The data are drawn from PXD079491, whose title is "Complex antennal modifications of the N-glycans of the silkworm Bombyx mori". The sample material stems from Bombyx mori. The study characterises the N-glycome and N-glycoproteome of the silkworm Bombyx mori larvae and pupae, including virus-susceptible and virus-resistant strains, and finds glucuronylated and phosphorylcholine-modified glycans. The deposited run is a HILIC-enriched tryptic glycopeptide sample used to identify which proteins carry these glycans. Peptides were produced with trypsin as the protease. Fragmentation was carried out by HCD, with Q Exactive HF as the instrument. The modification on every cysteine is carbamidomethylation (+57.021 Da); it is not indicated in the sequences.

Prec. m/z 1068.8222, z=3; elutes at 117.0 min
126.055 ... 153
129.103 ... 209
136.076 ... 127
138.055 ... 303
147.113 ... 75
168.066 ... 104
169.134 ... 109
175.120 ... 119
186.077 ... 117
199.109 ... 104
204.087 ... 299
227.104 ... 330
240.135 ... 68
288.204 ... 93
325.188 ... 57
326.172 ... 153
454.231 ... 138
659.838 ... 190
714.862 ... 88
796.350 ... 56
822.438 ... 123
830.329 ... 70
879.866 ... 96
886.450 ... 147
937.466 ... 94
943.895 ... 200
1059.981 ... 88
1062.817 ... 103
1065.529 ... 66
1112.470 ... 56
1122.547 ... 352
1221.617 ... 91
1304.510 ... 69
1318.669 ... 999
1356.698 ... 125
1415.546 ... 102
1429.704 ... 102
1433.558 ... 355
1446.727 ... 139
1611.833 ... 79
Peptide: EKDEEKEDDDAEPEVQPVGQDYIEEIR
Confidence: 0.90
PTMs: none
Mass error: +5.7 ppm
Matched intensity: 72%
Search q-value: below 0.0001
Neutral mass: 3203.445 Da
Fragment matches:
126.055 ... 153 ?
129.103 ... 209 ?
136.076 ... 127 imm Y
138.055 ... 303 ?
147.113 ... 75 ?
168.066 ... 104 ?
169.134 ... 109 ?
175.120 ... 119 y1
186.077 ... 117 ?
199.109 ... 104 int(EP-CO)
204.087 ... 299 ?
227.104 ... 330 int(EP)
240.135 ... 68 b2-H2O
288.204 ... 93 y2
325.188 ... 57 int(VQP)
326.172 ... 153 int(PEV)
454.231 ... 138 int(PEVQ)
659.838 ... 190 y11++
714.862 ... 88 y12-H2O++
796.350 ... 56 ?
822.438 ... 123 y6
830.329 ... 70 b14++
879.866 ... 96 b15++
886.450 ... 147 y15++
937.466 ... 94 y7
943.895 ... 200 b16++
1059.981 ... 88 ?
1062.817 ... 103 precursor-H2O+++
1065.529 ... 66 y8
1112.470 ... 56 ?
1122.547 ... 352 y9
1221.617 ... 91 y10
1304.510 ... 69 b11
1318.669 ... 999 y11
1356.698 ... 125 ?
1415.546 ... 102 b12-H2O
1429.704 ... 102 y12-NH3
1433.558 ... 355 b12
1446.727 ... 139 y12
1611.833 ... 79 ?